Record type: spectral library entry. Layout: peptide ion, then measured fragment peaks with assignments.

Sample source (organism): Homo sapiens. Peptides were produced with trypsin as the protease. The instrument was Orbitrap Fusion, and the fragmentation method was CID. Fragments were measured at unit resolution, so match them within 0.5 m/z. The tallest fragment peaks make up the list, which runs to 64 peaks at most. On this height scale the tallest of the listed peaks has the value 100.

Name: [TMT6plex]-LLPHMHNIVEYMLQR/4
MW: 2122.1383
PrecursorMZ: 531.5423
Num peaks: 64
230.06 10
274.51 4
303.26 13 y2
355.82 10 y5^2+
358.50 9 b7^3+
363.58 4
376.32 18
377.26 4
386.59 35
387.26 7
396.05 68 b8^3+
411.35 8 b5^2+
412.42 10
414.26 10
416.47 45 y3
419.87 31
429.01 51
462.92 7
464.97 4
469.08 6
469.95 14 y7^2+
472.11 100 b10^3+
473.15 4
475.63 8
476.36 5
477.26 30
479.98 4 b6^2+
489.76 4
507.14 4
511.09 7
515.81 6
517.07 12
519.76 25
522.78 18
525.69 12
537.09 6 b7^2+
547.40 22 y4
548.42 4 y4 13C
550.55 8
559.05 31
561.01 6
570.22 6
574.75 4
593.59 95 b8^2+
607.66 5
609.50 41
626.39 5
628.88 4
633.34 4
643.07 42 b9^2+
650.51 6
677.11 6
687.47 4
707.73 75 b10^2+
710.33 26 y5
711.45 10 y5 13C
725.51 7
788.80 24
789.45 35
839.42 31 y6
840.53 11 y6 13C
854.86 14 b12^2+
938.56 9 y7
1003.68 6
Certainty: very high, 99%

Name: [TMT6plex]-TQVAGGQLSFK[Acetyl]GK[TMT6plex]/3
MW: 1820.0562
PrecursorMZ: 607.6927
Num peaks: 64
230.25 6
248.35 9
302.29 8 y3^2+
376.17 36 y1
419.26 11 y5^2+
432.42 10
433.30 76 y2
434.28 13 y2 13C
436.44 9 b7^2+
448.44 10
460.24 7
475.76 6 y6^2+
482.24 7
487.37 6
489.31 7
492.01 8
492.98 42 b8^2+
508.33 6
527.45 27 b9-H2O^2+
536.35 19 b9^2+
544.93 19
555.92 10
559.30 15 y8-H2O^2+
563.50 6
568.44 8 y8^2+
571.11 7
574.28 7
575.55 10
581.41 9
583.27 25
585.29 8 y3-H2O
586.61 28
587.80 15
589.37 28
591.63 39
592.90 10
594.89 14
596.33 51
598.73 21
600.51 20
601.78 8 p-H2O^3+
603.30 9 y3
629.14 10 b4
630.33 7
641.49 6
657.01 15
670.14 30
673.16 8
686.10 13
687.50 14
694.98 100 b11^2+
719.79 8
722.48 7
723.55 21 b12^2+
725.99 13
745.06 40
750.53 12 y4
787.96 12
826.10 10
837.50 10 y5
871.74 11
984.55 11 b8
1071.61 7 b9
1235.85 15
Certainty: very high, 99%

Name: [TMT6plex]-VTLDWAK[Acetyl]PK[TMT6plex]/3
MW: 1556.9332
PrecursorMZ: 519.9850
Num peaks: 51
237.29 15 y2^2+
242.15 1
281.02 1
282.10 2
322.33 9 y3^2+
350.92 2
358.00 3 y4^2+
364.83 10
371.47 2
376.27 5 y1
416.44 1
422.80 2
428.20 1
430.46 10 b2
450.71 2
458.33 7 b6^2+
465.80 2
472.47 7
473.38 93 y2
474.44 8 y2 13C
475.23 1
479.89 7
483.80 1
487.79 3
500.13 3
502.24 3
503.06 1
504.07 6
506.47 1
511.04 2
529.49 1
534.38 4 b7-H2O^2+
542.74 5
543.52 100 b7^2+ or b3
591.42 4
592.44 1
593.97 2
599.61 7
643.44 4 y3
658.08 3
698.34 5
699.37 1
728.36 2
829.49 2
844.40 4 b5
914.39 1
915.65 8 b6
931.66 2
932.77 32
1085.61 7 b7
1086.62 3 b7 13C
Certainty: very high, 99%

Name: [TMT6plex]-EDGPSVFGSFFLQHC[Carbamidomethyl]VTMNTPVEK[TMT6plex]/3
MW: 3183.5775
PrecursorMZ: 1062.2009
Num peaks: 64
376.37 38 y1
474.31 40 b2
477.32 35
701.33 80 y4
772.87 50
792.35 33
793.25 30
802.36 37 y5
814.43 27 b6
867.42 34
898.11 40
916.46 73 y6
917.37 31 y6 13C
939.84 30
955.51 31
969.58 66 b15^2+
973.58 35
984.54 27
988.94 38
990.84 38
997.56 46
1012.98 43
1016.97 27
1017.86 36
1018.97 89 b16^2+
1019.86 26
1026.44 30
1028.11 29
1029.56 43
1031.99 28 y15-H2O^2+ or y15-NH3^2+
1032.91 28
1035.33 100
1037.27 30
1038.54 29
1040.20 26
1041.03 88 y15^2+
1042.12 47
1044.16 60
1045.96 40
1047.40 68 y7
1097.74 34
1099.90 31
1126.17 52
1135.61 32
1148.69 67 y8
1182.85 26
1183.81 31
1190.46 28
1192.27 64 b19^2+
1220.67 34
1233.64 52
1239.76 45
1242.64 56 b20^2+
1247.88 44 y9
1315.25 35
1330.85 37
1331.86 27
1356.36 77 y22^2+
1405.17 34 b23^2+
1407.81 57 y10
1513.10 33
1640.95 51 b13
1645.86 30
1646.88 41
Certainty: very high, 99%

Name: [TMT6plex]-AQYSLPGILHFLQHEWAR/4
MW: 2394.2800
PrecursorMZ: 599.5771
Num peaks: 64
230.09 1
248.15 2
331.32 9
340.21 3
376.56 1
387.83 4
429.24 3 b2
432.47 2
433.49 2
515.74 2
530.22 2
535.51 100 y13^3+
538.42 2
540.23 1
543.72 3
546.75 2
550.63 1
551.77 2
558.21 2
559.38 3
561.29 2
563.28 2
567.31 2
573.08 4
573.98 1
578.02 1
579.79 1
581.01 3
581.93 5
582.99 3
583.91 3
585.19 7
586.15 2
587.66 3
588.48 2
589.22 2
591.05 8
592.18 2
612.59 6
622.35 7
623.19 2
630.04 2
645.65 2
650.87 10
655.32 1
661.45 11 b4-H2O
662.69 2
669.20 3
674.53 2
679.25 15 b4
680.36 2
682.43 1
725.19 1
754.25 6
774.37 2
784.33 2
792.69 28 b5
794.64 2
802.79 93 y13^2+
804.23 2
819.68 3
820.64 5
821.79 2
859.85 2
Certainty: very high, 99%